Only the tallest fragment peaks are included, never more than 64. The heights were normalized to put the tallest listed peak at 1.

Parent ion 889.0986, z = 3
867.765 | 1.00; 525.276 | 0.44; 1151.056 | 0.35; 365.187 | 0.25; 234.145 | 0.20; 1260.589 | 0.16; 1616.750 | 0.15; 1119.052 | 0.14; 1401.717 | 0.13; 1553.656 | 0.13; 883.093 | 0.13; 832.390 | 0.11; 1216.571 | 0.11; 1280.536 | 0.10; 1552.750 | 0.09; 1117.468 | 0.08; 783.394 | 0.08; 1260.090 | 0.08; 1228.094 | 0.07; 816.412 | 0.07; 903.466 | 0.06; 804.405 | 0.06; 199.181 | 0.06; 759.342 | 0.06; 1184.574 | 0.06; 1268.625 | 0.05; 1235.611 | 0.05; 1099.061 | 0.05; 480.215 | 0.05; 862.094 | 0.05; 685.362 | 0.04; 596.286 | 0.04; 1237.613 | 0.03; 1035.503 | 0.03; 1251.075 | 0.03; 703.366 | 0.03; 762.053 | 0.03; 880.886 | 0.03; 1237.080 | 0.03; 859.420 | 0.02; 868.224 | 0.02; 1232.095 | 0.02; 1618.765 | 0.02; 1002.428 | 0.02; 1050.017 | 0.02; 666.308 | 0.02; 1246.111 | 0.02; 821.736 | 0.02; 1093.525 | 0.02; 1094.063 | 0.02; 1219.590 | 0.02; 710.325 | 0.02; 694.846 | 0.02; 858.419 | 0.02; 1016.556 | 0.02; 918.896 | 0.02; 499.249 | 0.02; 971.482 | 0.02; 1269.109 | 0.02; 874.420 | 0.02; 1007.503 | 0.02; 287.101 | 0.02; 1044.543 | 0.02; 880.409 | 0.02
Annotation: 867.765 -> precursor-64^3; 525.276 -> y9^2; 1151.056 -> b21^2; 365.187 -> y3; 234.145 -> y2; 1260.589 -> b11; 1616.750 -> b15; 883.093 -> precursor-18^3; 1216.571 -> b22^2; 1552.750 -> b15-64; 783.394 -> y21^3; 1260.090 -> b23^2; 816.412 -> y15^2; 1235.611 -> y11; 480.215 -> y4; 1035.503 -> b19-17^2; 1251.075 -> b23-18^2; 703.366 -> y13^2; 1232.095 -> y22^2; 666.308 -> y6; 821.736 -> y22^3; 1093.525 -> b20^2; 694.846 -> y13-17^2; 858.419 -> b16^2
Putative peptide: AMDNM(ox)TVRVPEAVADVRQSVDMSK
Confidence in the match: 75%
Other possibilities: AM(ox)DNMTVRVPEAVADVRQSVDMSK [15%]
Protein match: Adrenodoxin, mitochondrial (Fdx1, P46656)
Protein's organism: Mus musculus

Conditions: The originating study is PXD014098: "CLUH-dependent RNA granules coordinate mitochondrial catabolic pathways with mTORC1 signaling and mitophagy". Sampled organism(s): Mus musculus. Conditions of this sample: material: primary hepatocytes; genotype: liver-specific Cluh knockout. Proteins were proteolysed with trypsin. Spectra from Q Exactive, fragmentation method HCD.